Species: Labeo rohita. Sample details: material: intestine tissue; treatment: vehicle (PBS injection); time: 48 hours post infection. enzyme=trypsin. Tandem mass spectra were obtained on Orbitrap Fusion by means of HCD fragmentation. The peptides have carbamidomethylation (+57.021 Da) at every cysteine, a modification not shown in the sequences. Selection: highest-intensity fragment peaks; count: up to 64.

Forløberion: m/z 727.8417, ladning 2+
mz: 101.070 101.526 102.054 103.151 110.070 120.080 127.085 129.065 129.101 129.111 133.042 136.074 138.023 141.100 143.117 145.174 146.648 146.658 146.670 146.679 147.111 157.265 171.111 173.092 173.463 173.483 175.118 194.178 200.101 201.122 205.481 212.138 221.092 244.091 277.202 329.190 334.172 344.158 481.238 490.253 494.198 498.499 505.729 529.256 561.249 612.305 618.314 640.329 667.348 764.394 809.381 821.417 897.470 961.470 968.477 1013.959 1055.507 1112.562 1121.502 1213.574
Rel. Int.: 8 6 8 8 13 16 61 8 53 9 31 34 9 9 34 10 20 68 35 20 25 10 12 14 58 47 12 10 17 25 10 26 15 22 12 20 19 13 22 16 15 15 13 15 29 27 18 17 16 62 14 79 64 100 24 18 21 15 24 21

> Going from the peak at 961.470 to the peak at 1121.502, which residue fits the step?
With a residue mass of 160.031, cysteine (C) with carbamidomethylation matches the gap of 160.032.

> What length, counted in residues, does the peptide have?
12 amino acid residues.

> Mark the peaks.
y_1	147.111
y_4	490.253
y_5	618.314
y_8	961.470
y_8++	481.238
y_9	1121.502
y_9++	561.249
b_2	221.092
b_3	334.172
b_4	494.198
y_1-H2O	129.101
y_8-CH4SO	897.470
y_9-CH4SO++	529.256
int(PM[+15.9949]V)	344.158
imm(Q)	101.070
imm(C(cam))	133.042
imm(Y)	136.074

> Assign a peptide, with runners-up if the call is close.
1. YGICPM[+15.9949]VQSQQK	99%

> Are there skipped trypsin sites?
There are none.

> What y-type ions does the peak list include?
y1, y4, y5, y8 and y9.

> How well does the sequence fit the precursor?
That is an error of -0.4 ppm, since the calculated m/z is 727.8420.